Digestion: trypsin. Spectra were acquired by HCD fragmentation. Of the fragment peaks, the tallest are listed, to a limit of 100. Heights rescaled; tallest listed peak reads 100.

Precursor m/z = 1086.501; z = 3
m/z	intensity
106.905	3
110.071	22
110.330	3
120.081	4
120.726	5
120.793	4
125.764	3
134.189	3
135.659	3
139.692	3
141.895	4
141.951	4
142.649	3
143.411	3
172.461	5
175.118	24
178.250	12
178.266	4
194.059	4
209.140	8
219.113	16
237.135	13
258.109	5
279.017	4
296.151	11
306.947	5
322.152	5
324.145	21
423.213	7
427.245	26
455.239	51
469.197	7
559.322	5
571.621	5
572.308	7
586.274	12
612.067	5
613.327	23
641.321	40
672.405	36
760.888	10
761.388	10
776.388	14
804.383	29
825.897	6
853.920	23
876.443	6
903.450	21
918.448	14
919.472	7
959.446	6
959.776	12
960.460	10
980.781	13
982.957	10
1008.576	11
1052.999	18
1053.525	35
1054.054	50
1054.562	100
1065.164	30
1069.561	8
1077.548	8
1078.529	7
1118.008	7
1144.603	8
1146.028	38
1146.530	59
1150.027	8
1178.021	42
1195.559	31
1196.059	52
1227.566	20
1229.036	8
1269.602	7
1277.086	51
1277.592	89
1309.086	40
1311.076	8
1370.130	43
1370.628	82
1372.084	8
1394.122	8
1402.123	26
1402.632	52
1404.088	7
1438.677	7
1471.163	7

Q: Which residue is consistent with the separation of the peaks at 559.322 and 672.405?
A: The two peaks differ by 113.083; this matches leucine or isoleucine (L/I), residue mass 113.084.

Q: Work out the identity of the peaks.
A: {"175.12": "y1 +R", "559.32": "y5", "672.41": "y6 +L", "572.31": "y10²⁺", "760.89": "y13²⁺ +FTE", "853.92": "y15²⁺ +GE", "918.45": "y16²⁺ +E", "982.96": "y17²⁺ +E", "1178.02": "y21²⁺", "1227.57": "y22²⁺ +V", "1309.09": "y23²⁺ +Y", "1402.12": "y24²⁺ +W", "219.11": "b2 +AF", "455.24": "b4 +VH", "641.32": "b5 +W", "804.38": "b6 +Y", "903.45": "b7 +V", "960.46": "b8 +G", "1146.53": "b10 +EG", "1054.56": "y9-H2O", "1146.03": "y21-CH4SO²⁺", "1195.56": "y22-CH4SO²⁺", "1277.09": "y23-CH4SO²⁺", "1370.13": "y24-CH4SO²⁺", "427.25": "a4", "613.33": "a5", "776.39": "a6", "1065.16": "precursor-CH4SO³⁺", "423.21": "internal VHW", "586.27": "internal VHWY", "110.07": "Imm-H", "120.08": "Imm-F", "761.39": "y13²⁺ iso1", "1196.06": "y22-CH4SO²⁺ iso1", "1277.59": "y23-CH4SO²⁺ iso1", "1370.63": "y24-CH4SO²⁺ iso1", "1402.63": "y24²⁺ iso1"}

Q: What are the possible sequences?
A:
1. AFVHWYVGEGM(ox)EEGEFTEAREDLAALER (confidence 99%)